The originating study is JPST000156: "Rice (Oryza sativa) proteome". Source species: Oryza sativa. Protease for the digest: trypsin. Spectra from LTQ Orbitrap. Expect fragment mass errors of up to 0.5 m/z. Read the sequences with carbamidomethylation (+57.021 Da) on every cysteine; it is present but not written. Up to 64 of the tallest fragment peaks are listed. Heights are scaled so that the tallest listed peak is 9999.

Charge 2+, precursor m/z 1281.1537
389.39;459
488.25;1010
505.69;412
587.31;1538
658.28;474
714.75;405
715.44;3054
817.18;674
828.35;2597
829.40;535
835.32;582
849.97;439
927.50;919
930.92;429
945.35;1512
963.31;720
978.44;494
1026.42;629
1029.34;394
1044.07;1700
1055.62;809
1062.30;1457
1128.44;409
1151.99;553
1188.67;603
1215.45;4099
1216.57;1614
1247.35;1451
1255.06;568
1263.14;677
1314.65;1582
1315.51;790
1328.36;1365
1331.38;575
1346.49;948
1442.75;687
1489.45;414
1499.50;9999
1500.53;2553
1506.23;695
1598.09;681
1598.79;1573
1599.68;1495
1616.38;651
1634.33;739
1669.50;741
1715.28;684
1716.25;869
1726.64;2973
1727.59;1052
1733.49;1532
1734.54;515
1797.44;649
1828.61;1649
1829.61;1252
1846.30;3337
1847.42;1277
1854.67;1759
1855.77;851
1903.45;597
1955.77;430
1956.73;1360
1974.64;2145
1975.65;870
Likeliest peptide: ITDEFTGAGAVGQVCQVIGAVVDVR, 99%
Explained intensity: 77% | Stretches of unproven order: I1-F5, G7-A8, G9-A10, V22-R25
Interpreted peaks: 488.25 = y4 | 587.31 = y5 +V | 658.28 = y6 +A | 715.44 = y7 +G | 828.35 = y8 +I | 927.50 = y9 +V | 1055.62 = y10 +Q | 1215.45 = y11 +C | 1314.65 = y12 +V | 1442.75 = y13 +Q | 1499.50 = y14 +G | 1598.79 = y15 +V | 1726.64 = y17 +GA | 1854.67 = y19 +GA | 1955.77 = y20 +T | 978.44 = y20++ | 963.31 = b10 | 1062.30 = b11 +V | 1247.35 = b13 +GQ | 1346.49 = b14 +V | 1634.33 = b16 +CQ | 1733.49 = b17 +V | 1974.64 = b20 +IGA | 817.18 = b8-H2O | 945.35 = b10-H2O | 1328.36 = b14-H2O | 1489.45 = b15-NH3 | 1616.38 = b16-H2O | 1828.61 = b18-H2O | 1956.73 = b20-H2O | 829.40 = y8 iso1 | 1216.57 = y11 iso1 | 1315.51 = y12 iso1 | 1500.53 = y14 iso1 | 1599.68 = y15 iso1 | 1727.59 = y17 iso1 | 1734.54 = b17 iso1 | 1829.61 = b18-H2O iso1 | 1855.77 = y19 iso1 | 1975.65 = b20 iso1